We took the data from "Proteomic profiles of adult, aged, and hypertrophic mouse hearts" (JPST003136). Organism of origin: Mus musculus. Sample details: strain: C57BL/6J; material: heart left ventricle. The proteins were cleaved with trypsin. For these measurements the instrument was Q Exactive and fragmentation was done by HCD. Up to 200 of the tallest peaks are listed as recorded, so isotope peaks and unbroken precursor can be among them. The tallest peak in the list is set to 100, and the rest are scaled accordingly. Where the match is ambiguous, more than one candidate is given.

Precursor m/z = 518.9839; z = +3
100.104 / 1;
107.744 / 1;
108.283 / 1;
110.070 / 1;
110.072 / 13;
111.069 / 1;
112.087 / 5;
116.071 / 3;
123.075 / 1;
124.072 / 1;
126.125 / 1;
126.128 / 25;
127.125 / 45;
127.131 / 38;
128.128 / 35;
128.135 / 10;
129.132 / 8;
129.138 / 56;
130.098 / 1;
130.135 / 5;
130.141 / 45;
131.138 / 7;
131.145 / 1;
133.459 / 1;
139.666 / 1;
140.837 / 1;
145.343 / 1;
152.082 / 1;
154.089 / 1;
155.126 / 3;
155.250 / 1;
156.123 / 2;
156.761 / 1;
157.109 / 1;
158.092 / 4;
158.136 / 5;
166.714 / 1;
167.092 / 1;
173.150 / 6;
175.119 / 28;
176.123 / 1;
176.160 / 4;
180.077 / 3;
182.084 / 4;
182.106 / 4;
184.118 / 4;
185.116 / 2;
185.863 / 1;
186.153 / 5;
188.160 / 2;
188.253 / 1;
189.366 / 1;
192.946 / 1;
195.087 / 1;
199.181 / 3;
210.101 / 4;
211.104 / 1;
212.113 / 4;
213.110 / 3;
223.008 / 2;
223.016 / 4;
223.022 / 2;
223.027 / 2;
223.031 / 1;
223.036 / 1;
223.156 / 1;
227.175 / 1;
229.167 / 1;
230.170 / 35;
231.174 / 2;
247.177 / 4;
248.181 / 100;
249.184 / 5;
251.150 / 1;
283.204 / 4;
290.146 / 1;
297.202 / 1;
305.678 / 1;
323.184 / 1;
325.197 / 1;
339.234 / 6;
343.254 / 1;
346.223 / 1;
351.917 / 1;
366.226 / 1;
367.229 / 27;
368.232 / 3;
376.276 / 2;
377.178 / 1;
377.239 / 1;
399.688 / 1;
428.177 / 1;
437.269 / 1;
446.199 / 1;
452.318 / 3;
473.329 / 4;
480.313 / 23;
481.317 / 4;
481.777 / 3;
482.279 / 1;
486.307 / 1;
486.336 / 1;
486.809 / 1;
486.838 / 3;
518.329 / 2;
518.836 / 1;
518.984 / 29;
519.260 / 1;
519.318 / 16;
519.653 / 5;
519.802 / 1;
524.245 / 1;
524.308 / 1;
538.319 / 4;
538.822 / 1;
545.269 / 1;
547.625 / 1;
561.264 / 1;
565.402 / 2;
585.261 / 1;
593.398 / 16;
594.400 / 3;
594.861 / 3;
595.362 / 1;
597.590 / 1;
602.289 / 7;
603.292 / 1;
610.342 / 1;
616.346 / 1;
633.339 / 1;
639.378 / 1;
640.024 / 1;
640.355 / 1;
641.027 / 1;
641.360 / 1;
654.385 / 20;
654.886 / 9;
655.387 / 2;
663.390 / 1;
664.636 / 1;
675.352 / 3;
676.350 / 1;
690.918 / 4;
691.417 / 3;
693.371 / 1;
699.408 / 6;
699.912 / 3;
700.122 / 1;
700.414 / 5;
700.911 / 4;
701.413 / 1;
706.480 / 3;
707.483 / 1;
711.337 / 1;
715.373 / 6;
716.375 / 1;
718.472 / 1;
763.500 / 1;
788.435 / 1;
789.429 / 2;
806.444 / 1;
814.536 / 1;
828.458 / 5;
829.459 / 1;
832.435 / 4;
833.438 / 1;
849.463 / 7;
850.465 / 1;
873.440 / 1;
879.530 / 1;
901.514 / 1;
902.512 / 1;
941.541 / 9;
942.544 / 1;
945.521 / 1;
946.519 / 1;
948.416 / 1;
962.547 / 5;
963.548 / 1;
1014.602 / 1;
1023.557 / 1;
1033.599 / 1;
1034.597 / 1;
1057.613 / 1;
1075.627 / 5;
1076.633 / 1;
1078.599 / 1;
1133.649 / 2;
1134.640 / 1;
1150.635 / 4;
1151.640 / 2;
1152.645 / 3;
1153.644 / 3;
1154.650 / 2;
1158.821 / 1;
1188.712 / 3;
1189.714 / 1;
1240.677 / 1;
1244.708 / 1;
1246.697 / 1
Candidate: (tmt)-HILMQNGK(tmt)R
Estimated confidence: very low, 35%
Not ruled out: (tmt)-IHLMQNGK(tmt)R (very low, 30%)
The peaks leave doubt about the order of one residue pair.
Neutral mass: 1553.930 Da
Matched peaks under the best match: 175.12 y1, 962.55 y6, 481.78 y6++, 1075.63 y7, 538.32 y7++, 1188.71 y8, 594.86 y8++, 367.23 b1, 184.12 b1++, 480.31 b2, 593.40 b3, 297.20 b3++, 1023.56 b7, 690.92 b8++, 157.11 y1-H2O, 158.09 y1-NH3, 945.52 y6-NH3, 339.23 a1, 452.32 a2, 565.40 a3, 518.98 parent+++, 110.07 immonium H, 112.09 immonium R-NH3, 230.17 intact tag, 126.13 reporter, 126.13 reporter, 127.13 reporter, 127.13 reporter, 128.13 reporter, 128.14 reporter, 129.13 reporter, 129.14 reporter, 130.14 reporter, 130.14 reporter, 131.14 reporter, 131.15 reporter, 176.12 y1 isotope, 231.17 intact tag isotope, 368.23 b1 isotope, 481.32 b2 isotope, 482.28 y6++ isotope, 519.32 parent+++ isotope, 519.65 parent+++ 2nd isotope, 538.82 y7++ isotope, 594.40 b3 isotope, 595.36 y8++ isotope, 691.42 b8++ isotope, 946.52 y6-NH3 isotope, 963.55 y6 isotope, 1076.63 y7 isotope, 1189.71 y8 isotope